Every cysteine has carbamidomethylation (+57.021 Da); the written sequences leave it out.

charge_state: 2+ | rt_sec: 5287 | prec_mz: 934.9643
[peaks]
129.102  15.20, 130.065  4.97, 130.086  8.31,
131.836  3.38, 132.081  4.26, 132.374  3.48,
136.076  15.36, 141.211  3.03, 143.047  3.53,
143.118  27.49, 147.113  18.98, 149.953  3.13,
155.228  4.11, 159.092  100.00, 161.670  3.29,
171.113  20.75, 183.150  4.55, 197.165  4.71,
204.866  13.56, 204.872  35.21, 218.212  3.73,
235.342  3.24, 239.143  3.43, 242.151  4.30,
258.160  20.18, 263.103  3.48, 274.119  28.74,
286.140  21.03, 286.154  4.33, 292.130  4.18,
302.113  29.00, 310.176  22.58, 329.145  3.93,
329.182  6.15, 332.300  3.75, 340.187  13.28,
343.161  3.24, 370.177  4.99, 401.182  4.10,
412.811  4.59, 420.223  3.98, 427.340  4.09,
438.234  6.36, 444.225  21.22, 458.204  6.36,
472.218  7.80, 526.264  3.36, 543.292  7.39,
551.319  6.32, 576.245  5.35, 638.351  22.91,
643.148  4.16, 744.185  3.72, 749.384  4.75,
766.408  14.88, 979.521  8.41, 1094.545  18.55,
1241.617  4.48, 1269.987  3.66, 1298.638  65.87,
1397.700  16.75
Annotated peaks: y1 +K = 147.113, y2 +Y = 310.176, y3 +Q = 438.234, y4 +L = 551.319, y5 +S = 638.351, y6 +Q = 766.408, y8 +NV = 979.521, y9 +D = 1094.545, y10 +F = 1241.617, y11 +G = 1298.638, y12 +V = 1397.700, b2 +GI = 171.113, b3 +D = 286.140, b4 +W = 472.218, y1-H2O = 129.102, y1-NH3 = 130.086, y3-H2O = 420.223, y6-NH3 = 749.384, a2 = 143.118, a4 = 444.225, internal LQ = 242.151, internal WV-CO = 258.160, internal FD = 263.103, internal DW-CO = 274.119, internal WV = 286.154, internal QY = 292.130, internal DW = 302.113, internal DNV = 329.145, internal QSL = 329.182, internal DWV = 401.182, internal DWVG = 458.204, imm Y = 136.076, imm W = 159.092
Sequence: GIDWVGFDNVQSLQYK (confidence 99%)
PTMs: none
Molecular formula: C86H125N21O26
Calculated monoisotopic mass: 1867.9105 Da
Mass error: +1.9 ppm
Intensity explained: 78%
Bonds covered: 13 of 15
Order not fixed by the main ion series: G1-I2, N9-V10

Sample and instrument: Digest: trypsin. The data come from Q Exactive.